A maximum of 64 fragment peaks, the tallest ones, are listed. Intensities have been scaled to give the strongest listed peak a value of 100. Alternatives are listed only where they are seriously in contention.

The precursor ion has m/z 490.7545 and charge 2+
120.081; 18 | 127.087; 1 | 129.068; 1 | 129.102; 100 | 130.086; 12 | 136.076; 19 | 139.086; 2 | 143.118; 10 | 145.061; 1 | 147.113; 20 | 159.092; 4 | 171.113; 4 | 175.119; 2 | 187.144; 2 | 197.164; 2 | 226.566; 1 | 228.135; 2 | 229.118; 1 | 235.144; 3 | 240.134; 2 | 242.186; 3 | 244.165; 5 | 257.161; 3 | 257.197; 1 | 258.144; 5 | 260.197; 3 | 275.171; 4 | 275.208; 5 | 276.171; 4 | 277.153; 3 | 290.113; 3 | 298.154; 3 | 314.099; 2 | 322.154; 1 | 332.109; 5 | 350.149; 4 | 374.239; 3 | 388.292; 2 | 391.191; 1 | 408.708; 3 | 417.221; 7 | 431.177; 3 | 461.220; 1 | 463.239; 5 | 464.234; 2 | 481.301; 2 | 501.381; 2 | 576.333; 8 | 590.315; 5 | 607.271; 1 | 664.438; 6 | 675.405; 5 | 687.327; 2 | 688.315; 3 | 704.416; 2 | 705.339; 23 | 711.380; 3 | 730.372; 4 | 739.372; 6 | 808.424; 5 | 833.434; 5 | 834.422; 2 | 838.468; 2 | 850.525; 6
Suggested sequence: FKDSEVQK
Confidence: 0.99
Modifications: none
Mass error: -3.1 ppm
Bonds covered: 6 of 7
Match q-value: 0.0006
Species: Fervidobacterium pennivorans
Peptide ends: one end was not made by the enzyme
Order taken from the database: S4-E5
What each peak is: 120.08 immonium F, 129.10 y1-H2O, 130.09 y1-NH3, 147.11 y1, 257.16 y2-H2O, 258.14 y2-NH3, 275.17 y2, 276.17 b2, 314.10 int DSE-H2O, 332.11 int DSE, 374.24 y3, 408.71 y7-NH3(2+), 417.22 y7(2+), 431.18 int DSEV, 590.32 y5, 607.27 b5, 687.33 y6-H2O, 688.32 y6-NH3, 705.34 y6, 833.43 y7

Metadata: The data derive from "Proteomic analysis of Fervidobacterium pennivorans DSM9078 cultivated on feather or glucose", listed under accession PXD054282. Sample source (organism): Fervidobacterium pennivorans DSM 9078. Conditions of this sample: strain: DSM 9078; genome: CP003260. Digestion of the proteins employed trypsin. Spectrometer: Orbitrap Exploris 480.